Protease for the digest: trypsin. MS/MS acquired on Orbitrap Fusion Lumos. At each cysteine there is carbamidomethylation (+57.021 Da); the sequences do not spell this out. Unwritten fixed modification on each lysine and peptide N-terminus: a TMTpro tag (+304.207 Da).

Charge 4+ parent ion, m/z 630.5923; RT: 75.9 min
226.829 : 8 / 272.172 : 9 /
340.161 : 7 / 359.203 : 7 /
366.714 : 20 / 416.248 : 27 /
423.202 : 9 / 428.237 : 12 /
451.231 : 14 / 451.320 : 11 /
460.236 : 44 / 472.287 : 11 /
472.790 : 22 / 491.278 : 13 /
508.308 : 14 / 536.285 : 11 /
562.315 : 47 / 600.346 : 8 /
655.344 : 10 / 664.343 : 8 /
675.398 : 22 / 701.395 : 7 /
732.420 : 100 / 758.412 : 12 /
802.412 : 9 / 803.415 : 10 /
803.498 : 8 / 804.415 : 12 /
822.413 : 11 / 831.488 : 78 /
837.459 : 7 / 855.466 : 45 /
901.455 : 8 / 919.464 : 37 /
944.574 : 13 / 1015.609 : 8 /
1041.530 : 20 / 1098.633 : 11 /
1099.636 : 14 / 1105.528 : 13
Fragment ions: 359.203 is y(3)-CH4SO+ | 423.202 is y(3)+ | 428.237 is y(8)-CH4SO++ | 451.231 is y(8)-H2O++ | 460.236 is y(8)++ | 472.287 is y(4)-CH4SO+ | 491.278 is b(2)+ | 536.285 is y(4)+ | 562.315 is b(3)+ | 600.346 is y(5)-CH4SO+ | 664.343 is y(5)+ | 675.398 is b(4)+ | 701.395 is y(6)-CH4SO+ | 732.420 is b(5)+ | 758.412 is y(7)-CH4SO+ | 803.498 is a(6)+ | 822.413 is y(7)+ | 831.488 is b(6)+ | 855.466 is y(8)-CH4SO+ | 901.455 is y(8)-H2O+ | 919.464 is y(8)+ | 944.574 is b(7)+ | 1015.609 is b(8)+ | 1041.530 is y(10)-CH4SO+ | 1105.528 is y(10)+
Interpretation: GEAIGVIAAQSIGEPGTQLTM[+15.9949]R
Confidence: 99%
Elemental formula: C101[13C]7H184N28[15N]2O36S
Theoretical neutral mass: 2518.3386 Da
Precursor mass error: +0.6 ppm
Explained intensity: 75%
Observed mass: 2518.340 Da
Order not shown by the fragments: G1-E2, A9-I12, G13-E14, G16-T17, T20-R22